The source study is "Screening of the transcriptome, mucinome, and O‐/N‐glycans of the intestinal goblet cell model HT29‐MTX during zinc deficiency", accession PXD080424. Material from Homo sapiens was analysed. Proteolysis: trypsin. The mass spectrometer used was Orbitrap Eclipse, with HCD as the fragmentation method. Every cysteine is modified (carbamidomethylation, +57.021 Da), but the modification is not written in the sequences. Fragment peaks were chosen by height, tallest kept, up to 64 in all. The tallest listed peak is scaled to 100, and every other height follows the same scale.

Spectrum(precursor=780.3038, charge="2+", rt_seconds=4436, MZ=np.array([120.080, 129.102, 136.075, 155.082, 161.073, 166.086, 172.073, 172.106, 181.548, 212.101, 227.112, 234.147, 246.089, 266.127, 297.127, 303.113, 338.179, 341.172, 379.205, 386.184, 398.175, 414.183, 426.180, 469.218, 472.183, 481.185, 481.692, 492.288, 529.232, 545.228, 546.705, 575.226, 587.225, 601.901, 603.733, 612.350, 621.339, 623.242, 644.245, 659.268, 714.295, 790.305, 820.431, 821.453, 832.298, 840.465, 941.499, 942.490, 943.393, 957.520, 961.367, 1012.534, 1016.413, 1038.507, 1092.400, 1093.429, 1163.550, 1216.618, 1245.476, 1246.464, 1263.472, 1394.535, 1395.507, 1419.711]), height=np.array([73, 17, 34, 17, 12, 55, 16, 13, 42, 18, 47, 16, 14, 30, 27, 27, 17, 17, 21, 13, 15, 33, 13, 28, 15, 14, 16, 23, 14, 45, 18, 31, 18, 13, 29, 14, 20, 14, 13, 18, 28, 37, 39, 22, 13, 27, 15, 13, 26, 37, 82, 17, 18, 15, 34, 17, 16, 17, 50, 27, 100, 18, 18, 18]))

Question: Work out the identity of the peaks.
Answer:
120.080: immonium F
155.082: b2
166.086: y1
172.073: int GGG
246.089: int GMG
297.127: y2
303.113: int GGMG
386.184: a5
414.183: b5
545.228: b6
659.268: b8
790.305: b9
961.367: b12
1092.400: b13
1245.476: b16-H2O
1263.472: b16
1394.535: b17

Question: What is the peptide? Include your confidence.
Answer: PGMGAMGGMGGGMGGGMF
How sure: almost certain, 99%

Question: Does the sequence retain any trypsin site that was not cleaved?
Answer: No missed sites.

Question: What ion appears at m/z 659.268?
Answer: You are looking at b8 at m/z 659.268, which corresponds to the first 8 residues (PGMGAMGG), charge 1+.

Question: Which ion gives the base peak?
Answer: At m/z 1263.472 the ion is b16, which denotes the first 16 residues (PGMGAMGGMGGGMGGG), charge 1+.